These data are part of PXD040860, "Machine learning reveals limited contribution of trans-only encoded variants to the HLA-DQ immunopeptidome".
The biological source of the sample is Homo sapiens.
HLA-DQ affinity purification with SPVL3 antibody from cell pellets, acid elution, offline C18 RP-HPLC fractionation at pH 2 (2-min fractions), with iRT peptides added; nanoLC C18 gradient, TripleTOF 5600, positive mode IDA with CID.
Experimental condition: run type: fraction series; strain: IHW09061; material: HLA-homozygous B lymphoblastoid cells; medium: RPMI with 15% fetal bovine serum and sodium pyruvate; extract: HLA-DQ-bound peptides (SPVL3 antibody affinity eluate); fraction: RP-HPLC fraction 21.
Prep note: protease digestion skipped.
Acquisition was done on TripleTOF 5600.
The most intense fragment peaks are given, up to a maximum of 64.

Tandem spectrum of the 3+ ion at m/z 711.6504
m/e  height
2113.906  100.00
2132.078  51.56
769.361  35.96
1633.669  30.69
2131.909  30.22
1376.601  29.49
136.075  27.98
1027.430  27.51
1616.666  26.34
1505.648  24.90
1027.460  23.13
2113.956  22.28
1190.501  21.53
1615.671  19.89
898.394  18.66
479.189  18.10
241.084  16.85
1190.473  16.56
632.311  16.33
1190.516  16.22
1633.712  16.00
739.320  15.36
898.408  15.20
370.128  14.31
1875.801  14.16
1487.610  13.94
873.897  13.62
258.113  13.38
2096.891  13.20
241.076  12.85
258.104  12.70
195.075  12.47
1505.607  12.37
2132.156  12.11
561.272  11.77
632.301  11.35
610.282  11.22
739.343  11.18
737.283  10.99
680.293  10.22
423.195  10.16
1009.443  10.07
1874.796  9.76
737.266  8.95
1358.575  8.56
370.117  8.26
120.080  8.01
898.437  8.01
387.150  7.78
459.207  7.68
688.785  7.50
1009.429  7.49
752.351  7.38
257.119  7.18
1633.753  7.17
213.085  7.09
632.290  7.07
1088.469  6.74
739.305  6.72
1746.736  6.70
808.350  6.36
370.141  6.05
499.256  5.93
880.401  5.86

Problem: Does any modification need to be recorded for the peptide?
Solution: Modifications to report: none.

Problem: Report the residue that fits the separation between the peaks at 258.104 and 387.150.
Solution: Gap of 129.046 observed, consistent with residue mass 129.043 for glutamate (E).

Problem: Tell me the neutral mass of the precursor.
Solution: 2131.929 Da [(m/z − 1.00728) × 3].

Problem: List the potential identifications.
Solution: QEEIQEWYEEHAREQE
Conf.: secure

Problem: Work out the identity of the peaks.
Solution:
136.075: imm Y
241.084: b2-NH3
258.104: b2
370.128: b3-NH3
387.150: b3
479.189: internal-EWY
561.272: y4
610.282: b5-H2O
632.301: y5
680.293: y10-NH3^2
688.785: y10^2
739.320: b6-H2O
752.351: y6-NH3
769.361: y6
808.350: y12-H2O^2
873.897: y13^2
880.401: y7-H2O
898.408: y7
1009.429: y8-H2O
1027.430: y8
1088.469: b8-H2O
1190.501: y9
1358.575: y10-H2O
1376.601: y10
1487.610: y11-H2O
1505.648: y11
1615.671: y12-H2O
1616.666: y12-NH3
1633.669: y12
1746.736: y13
1875.801: y14

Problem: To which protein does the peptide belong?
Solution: Two pore channel protein 1 (TPCN1, Q9ULQ1), residues 774 to 789.

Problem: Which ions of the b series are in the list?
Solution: b2 and b3.

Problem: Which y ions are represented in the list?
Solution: y4, y5, y6, y7, y8, y9, y10, y11, y12, y13 and y14.